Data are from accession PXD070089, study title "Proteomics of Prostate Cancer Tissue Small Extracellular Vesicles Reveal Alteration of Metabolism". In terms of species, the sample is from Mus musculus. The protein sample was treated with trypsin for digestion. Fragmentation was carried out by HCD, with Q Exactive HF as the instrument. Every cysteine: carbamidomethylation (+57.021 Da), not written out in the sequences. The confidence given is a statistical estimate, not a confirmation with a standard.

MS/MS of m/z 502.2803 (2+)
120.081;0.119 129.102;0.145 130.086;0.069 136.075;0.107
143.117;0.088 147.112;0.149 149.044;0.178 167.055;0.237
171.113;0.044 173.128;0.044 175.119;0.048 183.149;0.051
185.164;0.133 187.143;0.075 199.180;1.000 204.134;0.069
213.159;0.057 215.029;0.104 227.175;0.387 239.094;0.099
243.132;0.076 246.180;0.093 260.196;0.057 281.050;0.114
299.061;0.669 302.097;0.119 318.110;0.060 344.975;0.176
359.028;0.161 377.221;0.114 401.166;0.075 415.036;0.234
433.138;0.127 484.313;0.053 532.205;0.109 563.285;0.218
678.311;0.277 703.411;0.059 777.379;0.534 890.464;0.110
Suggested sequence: LLVDGEMVK
Posterior probability: 99%
Modified residues: none | Formula: C44H78N10O14S | Theoretical neutral mass: 1002.5420 Da | Precursor mass error: +4.1 ppm | Explained intensity: 55% | Bonds covered: 7 of 8 | Protein match: Mucin-2 (Fcgbpl1, E9PVG8) | Location: 1730-1738 | Organism: Mus musculus | Cleavage: one end was not made by the enzyme | Stretches of unproven order: G5-E6
Fragment ions:
120.081;0.119 [?] 129.102;0.145 [y1-H2O] 130.086;0.069 [y1-NH3] 136.075;0.107 [?]
143.117;0.088 [?] 147.112;0.149 [y1] 149.044;0.178 [?] 167.055;0.237 [?]
171.113;0.044 [?] 173.128;0.044 [?] 175.119;0.048 [?] 183.149;0.051 [?]
185.164;0.133 [internal-LV-CO] 187.143;0.075 [?] 199.180;1.000 [a2] 204.134;0.069 [?]
213.159;0.057 [internal-LV] 215.029;0.104 [?] 227.175;0.387 [b2] 239.094;0.099 [?]
243.132;0.076 [?] 246.180;0.093 [y2] 260.196;0.057 [?] 281.050;0.114 [?]
299.061;0.669 [?] 302.097;0.119 [internal-DGE] 318.110;0.060 [internal-GEM] 344.975;0.176 [?]
359.028;0.161 [?] 377.221;0.114 [y3] 401.166;0.075 [internal-VDGE] 415.036;0.234 [?]
433.138;0.127 [internal-DGEM] 484.313;0.053 [?] 532.205;0.109 [?] 563.285;0.218 [y5]
678.311;0.277 [y6] 703.411;0.059 [?] 777.379;0.534 [y7] 890.464;0.110 [y8]